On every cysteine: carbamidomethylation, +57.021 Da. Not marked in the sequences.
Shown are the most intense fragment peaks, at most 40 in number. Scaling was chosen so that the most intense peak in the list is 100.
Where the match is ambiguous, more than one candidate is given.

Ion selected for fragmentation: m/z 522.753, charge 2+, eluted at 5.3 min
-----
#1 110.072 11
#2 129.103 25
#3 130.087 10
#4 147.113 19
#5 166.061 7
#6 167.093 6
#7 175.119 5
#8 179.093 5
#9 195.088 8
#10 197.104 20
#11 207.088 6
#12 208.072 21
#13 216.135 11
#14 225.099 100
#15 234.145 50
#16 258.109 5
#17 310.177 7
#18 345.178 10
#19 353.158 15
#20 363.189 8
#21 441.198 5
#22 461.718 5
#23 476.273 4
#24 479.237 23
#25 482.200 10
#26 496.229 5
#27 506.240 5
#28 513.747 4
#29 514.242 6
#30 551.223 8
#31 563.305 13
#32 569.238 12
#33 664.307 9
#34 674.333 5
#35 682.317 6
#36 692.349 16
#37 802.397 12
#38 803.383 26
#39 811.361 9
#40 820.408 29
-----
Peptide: SHQESLESK
Probability: 0.99
Not ruled out: none close
Modified residues: none
Elemental formula: C42H69N13O18
Calculated monoisotopic mass: 1043.4884 Da
Explained intensity: 86%
Backbone bonds with an ion: 8 of 8
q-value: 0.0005
Measured neutral mass: 1043.491 Da
Specificity: one end was not made by the enzyme
Interpreted peaks: 147.113 is y(1)+ | 234.145 is y(2)+ | 363.189 is y(3)+ | 476.273 is y(4)+ | 563.305 is y(5)+ | 692.349 is y(6)+ | 820.408 is y(7)+ | 479.237 is y(8)++ | 225.099 is b(2)+ | 353.158 is b(3)+ | 482.200 is b(4)+ | 569.238 is b(5)+ | 682.317 is b(6)+ | 811.361 is b(7)+ | 129.103 is y(1)-H2O+ | 130.087 is y(1)-NH3+ | 216.135 is y(2)-H2O+ | 345.178 is y(3)-H2O+ | 674.333 is y(6)-H2O+ | 802.397 is y(7)-H2O+ | 803.383 is y(7)-NH3+ | 207.088 is b(2)-H2O+ | 551.223 is b(5)-H2O+ | 664.307 is b(6)-H2O+ | 197.104 is a(2)+ | 513.747 is precursor-H2O++ | 514.242 is precursor-NH3++ | 258.109 is int. QE | 110.072 is imm. H

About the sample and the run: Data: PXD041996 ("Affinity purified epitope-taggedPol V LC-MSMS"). Material from Arabidopsis thaliana was analysed. Recorded for this sample: strain: T87 cell line; material: cultured cells; genotype: stably expressing 3xFLAG-10xHis-NRPE1 and GFP; extract: anti-FLAG affinity purified Pol V complex; medium: JPL3 medium. The enzyme used for digestion was trypsin. Acquisition: HCD on Q Exactive.